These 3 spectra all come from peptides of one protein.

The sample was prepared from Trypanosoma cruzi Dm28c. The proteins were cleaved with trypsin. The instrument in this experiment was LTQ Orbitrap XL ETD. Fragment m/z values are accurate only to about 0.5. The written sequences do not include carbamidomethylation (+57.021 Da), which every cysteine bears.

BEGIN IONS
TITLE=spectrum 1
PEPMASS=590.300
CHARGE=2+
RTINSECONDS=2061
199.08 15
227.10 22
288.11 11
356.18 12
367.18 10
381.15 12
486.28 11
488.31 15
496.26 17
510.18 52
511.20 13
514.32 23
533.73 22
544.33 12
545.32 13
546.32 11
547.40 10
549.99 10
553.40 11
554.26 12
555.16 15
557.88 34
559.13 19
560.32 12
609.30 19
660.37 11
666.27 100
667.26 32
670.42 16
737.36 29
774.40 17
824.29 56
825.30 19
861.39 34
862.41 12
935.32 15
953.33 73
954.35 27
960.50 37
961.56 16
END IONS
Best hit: LLESAGVEM(ox)SK
Assignment confidence: confident
Next best: -
What each peak is:
  199.08 a_2
  227.10 b_2
  356.18 b_3
  381.15 y_3
  486.28 a_5
  496.26 b_5-H2O
  510.18 y_4
  511.20 y_4 13C
  514.32 b_5
  533.73 y_10^2+
  609.30 y_5
  666.27 y_6
  667.26 y_6 13C
  670.42 b_7
  737.36 y_7
  824.29 y_8
  825.30 y_8 13C
  953.33 y_9
  954.35 y_9 13C

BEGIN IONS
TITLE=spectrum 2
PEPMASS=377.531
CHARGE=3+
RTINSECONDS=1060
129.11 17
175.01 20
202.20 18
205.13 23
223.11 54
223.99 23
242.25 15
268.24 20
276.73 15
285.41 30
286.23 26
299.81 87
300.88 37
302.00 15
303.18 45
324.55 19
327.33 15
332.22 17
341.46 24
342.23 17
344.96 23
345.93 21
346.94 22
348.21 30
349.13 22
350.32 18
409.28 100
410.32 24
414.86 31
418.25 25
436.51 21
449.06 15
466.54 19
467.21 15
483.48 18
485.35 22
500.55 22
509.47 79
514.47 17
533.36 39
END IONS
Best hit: LKQLDDDQR
Assignment confidence: confident
Next best: -
What each peak is:
  175.01 y_1
  242.25 b_2 or b_4^2+
  299.81 b_5^2+
  303.18 y_2
  348.21 b_6-H2O^2+
  414.86 b_7^2+
  418.25 y_3
  483.48 b_4
  509.47 y_8^2+
  533.36 y_4

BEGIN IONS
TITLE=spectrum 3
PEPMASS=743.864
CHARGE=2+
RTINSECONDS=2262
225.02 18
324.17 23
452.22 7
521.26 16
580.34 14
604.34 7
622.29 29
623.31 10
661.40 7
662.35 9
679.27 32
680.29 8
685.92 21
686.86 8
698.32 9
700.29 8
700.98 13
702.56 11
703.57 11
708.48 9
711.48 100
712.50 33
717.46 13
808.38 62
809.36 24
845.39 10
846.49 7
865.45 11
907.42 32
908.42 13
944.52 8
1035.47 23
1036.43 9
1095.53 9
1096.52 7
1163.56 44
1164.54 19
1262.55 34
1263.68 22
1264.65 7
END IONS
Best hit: SHVQQVWTSVCR
Assignment confidence: confident
Next best: -
What each peak is:
  225.02 b_2
  324.17 b_3
  452.22 b_4
  521.26 y_4
  580.34 b_5
  604.34 y_5-H2O
  622.29 y_5
  623.31 y_5 13C
  661.40 b_6-H2O
  662.35 b_6-NH3
  679.27 b_6
  680.29 b_6 13C
  700.29 y_11^2+
  808.38 y_6
  809.36 y_6 13C
  865.45 b_7
  907.42 y_7
  908.42 y_7 13C
  1035.47 y_8
  1163.56 y_9
  1164.54 y_9 13C
  1262.55 y_10
  1263.68 y_10 13C

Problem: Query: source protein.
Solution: Uncharacterized protein (TCDM_02558, V5BLI8).

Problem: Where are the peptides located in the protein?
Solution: SHVQQVWTSVCR (94-105), LLESAGVEMSK (169-179), LKQLDDDQR (187-195).

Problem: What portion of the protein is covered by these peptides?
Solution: In residues: 32 of 322, or 10%.